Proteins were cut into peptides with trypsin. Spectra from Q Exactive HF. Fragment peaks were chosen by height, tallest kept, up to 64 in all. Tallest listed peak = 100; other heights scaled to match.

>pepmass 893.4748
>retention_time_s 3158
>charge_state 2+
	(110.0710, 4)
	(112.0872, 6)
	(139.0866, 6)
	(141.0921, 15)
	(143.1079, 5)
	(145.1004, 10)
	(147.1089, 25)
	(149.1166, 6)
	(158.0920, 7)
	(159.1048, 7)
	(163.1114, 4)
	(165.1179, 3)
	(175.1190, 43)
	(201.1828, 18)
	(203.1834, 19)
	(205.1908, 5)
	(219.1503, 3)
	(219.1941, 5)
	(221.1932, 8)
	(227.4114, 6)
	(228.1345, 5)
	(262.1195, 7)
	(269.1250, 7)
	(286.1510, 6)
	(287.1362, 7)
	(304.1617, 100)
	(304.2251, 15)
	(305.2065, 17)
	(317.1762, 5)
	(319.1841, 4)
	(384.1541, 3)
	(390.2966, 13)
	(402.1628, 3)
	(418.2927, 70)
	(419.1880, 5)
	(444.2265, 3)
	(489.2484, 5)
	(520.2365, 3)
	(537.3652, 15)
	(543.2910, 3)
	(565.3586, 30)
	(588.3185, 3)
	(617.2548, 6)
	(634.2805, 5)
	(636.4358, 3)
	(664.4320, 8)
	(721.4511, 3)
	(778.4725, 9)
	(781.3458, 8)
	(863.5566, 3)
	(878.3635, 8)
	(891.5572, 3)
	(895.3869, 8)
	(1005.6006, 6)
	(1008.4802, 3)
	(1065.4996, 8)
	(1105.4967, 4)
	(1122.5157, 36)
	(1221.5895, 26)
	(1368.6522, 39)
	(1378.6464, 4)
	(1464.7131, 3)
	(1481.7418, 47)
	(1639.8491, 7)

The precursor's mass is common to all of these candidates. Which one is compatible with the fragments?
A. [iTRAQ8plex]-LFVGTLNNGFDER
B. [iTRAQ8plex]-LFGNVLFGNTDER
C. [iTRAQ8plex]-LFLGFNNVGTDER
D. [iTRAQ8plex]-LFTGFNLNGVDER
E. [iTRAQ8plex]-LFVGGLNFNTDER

Chosen: E ([iTRAQ8plex]-LFVGGLNFNTDER).

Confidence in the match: firm
Explained peaks: R-NH3 immonium at 112.0872 | y1-NH3 at 158.0920 | y1 at 175.1190 | int(LN) at 228.1345 | int(NF) at 262.1195 | y2-H2O at 286.1510 | y2-NH3 at 287.1362 | y2 at 304.1617 | a1 at 390.2966 | y3-NH3 at 402.1628 | b1 at 418.2927 | y3 at 419.1880 | int(LNFN) at 489.2484 | y4 at 520.2365 | a2 at 537.3652 | b2 at 565.3586 | y5-NH3 at 617.2548 | y5 at 634.2805 | a3 at 636.4358 | b3 at 664.4320 | b4 at 721.4511 | b5 at 778.4725 | y6 at 781.3458 | y7-NH3 at 878.3635 | b6 at 891.5572 | y7 at 895.3869 | b7 at 1005.6006 | y8 at 1008.4802 | y9 at 1065.4996 | y10-NH3 at 1105.4967 | y10 at 1122.5157 | y11 at 1221.5895 | y12 at 1368.6522